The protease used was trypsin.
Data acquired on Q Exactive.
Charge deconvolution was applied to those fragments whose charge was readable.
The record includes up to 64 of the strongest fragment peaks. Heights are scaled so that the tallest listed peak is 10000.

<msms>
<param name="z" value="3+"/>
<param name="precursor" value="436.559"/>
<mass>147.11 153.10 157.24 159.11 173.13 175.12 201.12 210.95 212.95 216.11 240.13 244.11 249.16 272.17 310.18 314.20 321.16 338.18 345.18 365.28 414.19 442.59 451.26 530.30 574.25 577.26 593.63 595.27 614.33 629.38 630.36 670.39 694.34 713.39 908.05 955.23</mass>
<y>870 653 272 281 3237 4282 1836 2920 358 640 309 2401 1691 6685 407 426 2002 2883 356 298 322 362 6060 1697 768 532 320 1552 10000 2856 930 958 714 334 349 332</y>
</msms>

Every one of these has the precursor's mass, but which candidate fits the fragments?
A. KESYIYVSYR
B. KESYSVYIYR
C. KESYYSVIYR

The answer is B, KESYSVYIYR. A count of matched b and y ions gives 3 for A, 8 for B and 4 for C.

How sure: 99%
Matched peaks: {"y_1": 175.12, "y_2": 338.18, "y_3": 451.26, "y_4": 614.33, "y_5": 713.39, "b_3": 345.18, "b_5": 595.27, "b_6": 694.34, "y_2-NH3": 321.16, "b_2-H2O": 240.13, "b_5-H2O": 577.26}